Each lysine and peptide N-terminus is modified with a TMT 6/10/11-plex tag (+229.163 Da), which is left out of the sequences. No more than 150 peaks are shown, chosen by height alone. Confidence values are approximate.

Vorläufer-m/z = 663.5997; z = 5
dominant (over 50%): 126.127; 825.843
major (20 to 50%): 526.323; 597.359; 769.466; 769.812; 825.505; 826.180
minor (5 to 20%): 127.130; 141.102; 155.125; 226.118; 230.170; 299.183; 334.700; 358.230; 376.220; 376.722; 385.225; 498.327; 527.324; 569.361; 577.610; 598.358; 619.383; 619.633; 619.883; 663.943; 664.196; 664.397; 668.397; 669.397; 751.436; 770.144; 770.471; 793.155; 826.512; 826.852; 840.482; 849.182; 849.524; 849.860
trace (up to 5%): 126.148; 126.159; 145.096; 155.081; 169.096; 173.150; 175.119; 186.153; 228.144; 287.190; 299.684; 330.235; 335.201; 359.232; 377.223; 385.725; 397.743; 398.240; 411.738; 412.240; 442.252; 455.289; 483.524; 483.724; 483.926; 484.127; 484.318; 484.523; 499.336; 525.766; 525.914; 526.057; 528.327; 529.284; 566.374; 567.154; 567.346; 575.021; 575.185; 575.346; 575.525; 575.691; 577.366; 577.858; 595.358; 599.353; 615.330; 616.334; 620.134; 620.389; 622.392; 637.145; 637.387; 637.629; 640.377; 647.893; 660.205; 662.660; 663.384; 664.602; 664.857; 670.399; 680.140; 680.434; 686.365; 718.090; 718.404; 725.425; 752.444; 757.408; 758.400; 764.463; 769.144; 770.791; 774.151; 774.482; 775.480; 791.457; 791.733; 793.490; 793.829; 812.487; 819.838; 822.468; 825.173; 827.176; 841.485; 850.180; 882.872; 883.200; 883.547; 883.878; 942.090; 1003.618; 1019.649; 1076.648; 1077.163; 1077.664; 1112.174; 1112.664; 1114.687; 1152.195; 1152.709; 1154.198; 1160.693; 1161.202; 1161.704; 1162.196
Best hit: GAPAAATAPAPTAHKAKKAAPGAAGSR
Assignment confidence: 99%
Modified residues: only the fixed ones
Chemical formula: C135[13C]16H253N39[15N]4O39
Calculated monoisotopic mass: 3312.9554 Da
Mass error: +2.0 ppm
Protein: Histone H1.10 (H1-10, Q92522)
Position in protein: 129-155
Measured neutral mass: 3312.962 Da
Order not shown by the fragments: P11-K18, P21-S26
Ion assignments: 126.127 reporter, 127.130 reporter, 141.102 AP-CO internal, 155.081 PG internal, 169.096 AP internal, 175.119 y1, 226.118 APG internal, 230.170 intact tag, 287.190 b1, 330.235 a2, 358.230 b2, 359.232 b2 isotope, 455.289 b3, 498.327 a4, 526.323 b4, 527.324 b4 isotope, 528.327 b4 2nd isotope, 569.361 a5, 597.359 b5, 598.358 b5 isotope, 615.330 y7, 616.334 y7 isotope, 660.205 precursor-NH3^5+, 668.397 b6, 669.397 b6 isotope, 670.399 b6 2nd isotope, 686.365 y8, 751.436 b7-H2O, 752.444 b7-H2O isotope, 757.408 y9, 764.463 PTAHK internal, 769.466 y17^3+, 793.155 y18^3+, 793.490 y18^3+ isotope, 793.829 y18^3+ 2nd isotope, 812.487 a8, 822.468 b8-H2O, 825.505 y19^3+, 825.843 y19^3+ isotope, 826.180 y19^3+ 2nd isotope, 826.512 y19^3+ 3rd isotope, 840.482 b8, 841.485 b8 isotope, 849.182 y20^3+, 849.524 y20^3+ isotope, 849.860 y20^3+ 2nd isotope, 882.872 y21^3+, 883.200 y21^3+ isotope, 942.090 y13-NH3^2+

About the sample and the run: Species listed for the study: Homo sapiens and Rattus norvegicus. The digest was prepared with Arg-C. Acquisition details: instrument Orbitrap Fusion Lumos, fragmentation HCD.